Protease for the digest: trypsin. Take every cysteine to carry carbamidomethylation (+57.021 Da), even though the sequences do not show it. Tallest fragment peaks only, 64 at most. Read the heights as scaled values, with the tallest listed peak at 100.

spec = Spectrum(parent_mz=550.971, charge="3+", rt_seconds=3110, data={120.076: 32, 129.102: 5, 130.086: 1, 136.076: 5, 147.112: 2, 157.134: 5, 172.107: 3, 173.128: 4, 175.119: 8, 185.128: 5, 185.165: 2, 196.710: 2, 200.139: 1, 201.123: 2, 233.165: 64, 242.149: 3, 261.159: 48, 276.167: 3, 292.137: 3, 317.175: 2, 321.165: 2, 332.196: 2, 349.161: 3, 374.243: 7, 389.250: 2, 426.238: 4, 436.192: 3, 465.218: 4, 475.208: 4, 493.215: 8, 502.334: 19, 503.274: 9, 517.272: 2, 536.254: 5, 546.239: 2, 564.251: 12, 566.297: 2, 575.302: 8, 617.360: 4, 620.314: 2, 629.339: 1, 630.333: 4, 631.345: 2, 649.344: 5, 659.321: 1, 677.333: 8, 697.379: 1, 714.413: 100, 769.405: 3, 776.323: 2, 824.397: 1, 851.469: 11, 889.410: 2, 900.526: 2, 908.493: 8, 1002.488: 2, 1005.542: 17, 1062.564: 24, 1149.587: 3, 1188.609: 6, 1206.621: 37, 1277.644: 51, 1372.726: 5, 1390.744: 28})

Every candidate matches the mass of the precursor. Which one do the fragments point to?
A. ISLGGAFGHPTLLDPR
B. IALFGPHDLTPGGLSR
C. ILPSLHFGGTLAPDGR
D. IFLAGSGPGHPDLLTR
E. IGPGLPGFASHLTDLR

D: IFLAGSGPGHPDLLTR.

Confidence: secure
Peak annotations: int. LA-CO at 157.13 | y1 at 175.12 | int. LA at 185.13 | a2 at 233.17 | int. LAG at 242.15 | b2 at 261.16 | y2 at 276.17 | int. PGH at 292.14 | int. FLA at 332.20 | int. GPGH at 349.16 | b3 at 374.24 | y3 at 389.25 | y7(2+) at 426.24 | y4 at 502.33 | y9(2+) at 503.27 | y11-H2O(2+) at 566.30 | y11(2+) at 575.30 | y5 at 617.36 | y13-H2O(2+) at 630.33 | y6-NH3 at 697.38 | y6 at 714.41 | y15(2+) at 769.41 | y7 at 851.47 | y8 at 908.49 | y9 at 1005.54 | y10 at 1062.56 | y12-H2O at 1188.61 | y12 at 1206.62 | y13 at 1277.64 | y14-H2O at 1372.73 | y14 at 1390.74